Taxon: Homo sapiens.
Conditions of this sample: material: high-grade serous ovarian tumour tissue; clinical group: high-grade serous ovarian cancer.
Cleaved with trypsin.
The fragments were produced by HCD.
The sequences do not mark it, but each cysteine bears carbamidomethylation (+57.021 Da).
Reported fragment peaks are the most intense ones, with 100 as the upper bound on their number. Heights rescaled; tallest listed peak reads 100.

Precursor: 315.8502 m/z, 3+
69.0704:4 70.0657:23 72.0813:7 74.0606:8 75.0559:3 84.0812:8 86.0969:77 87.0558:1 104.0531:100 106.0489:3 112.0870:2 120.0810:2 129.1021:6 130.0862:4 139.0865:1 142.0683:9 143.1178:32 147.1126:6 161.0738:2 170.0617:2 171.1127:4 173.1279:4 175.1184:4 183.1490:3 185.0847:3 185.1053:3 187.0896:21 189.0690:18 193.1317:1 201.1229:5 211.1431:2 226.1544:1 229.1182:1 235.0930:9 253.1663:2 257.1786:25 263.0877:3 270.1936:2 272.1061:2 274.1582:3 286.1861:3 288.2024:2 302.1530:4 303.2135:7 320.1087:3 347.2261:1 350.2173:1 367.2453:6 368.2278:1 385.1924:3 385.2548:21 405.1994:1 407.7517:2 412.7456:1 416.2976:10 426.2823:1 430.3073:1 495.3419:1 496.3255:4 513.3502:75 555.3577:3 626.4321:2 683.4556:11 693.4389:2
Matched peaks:
- 104.0531: Imm-M
- 86.0969: Imm-L/I
- 513.3502: y4+
- 143.1178: int. GI-CO
- 257.1786: y4++
- 70.0657: Imm-P
- 189.0690: int. MG
- 683.4556: y6+
- 416.2976: y3+
- 235.0930: a2+
- 74.0606: y1++
- 84.0812: Imm-K-NH3
- 303.2135: y2+
- 147.1126: y1+
- 129.1021: y1-H2O+
- 367.2453: int. PIR
- 171.1127: int. GI
- 496.3255: y4-NH3+
- 302.1530: int. MGI
- 130.0862: y1-NH3+
- 320.1087: b3+
- 183.1490: int. IP-CO
- 263.0877: b2+
- 286.1861: y2-NH3+
- 270.1936: int. IR
- 161.0738: int. MG-CO
- 211.1431: int. IP
- 626.4321: y5+
- 407.7517: y7++
- 112.0870: Imm-R-NH3
- 495.3419: y4-H2O+
Call: MMGIPIRK (prob. 0.99)
Modifications: none
Formula: C41H76N12O9S2
Error: -1.3 ppm
Protein: Threonine synthase-like 1 (THNSL1, Q8IYQ7)
Position in protein: 522-529
Species: Homo sapiens
Neutral mass: 944.529 Da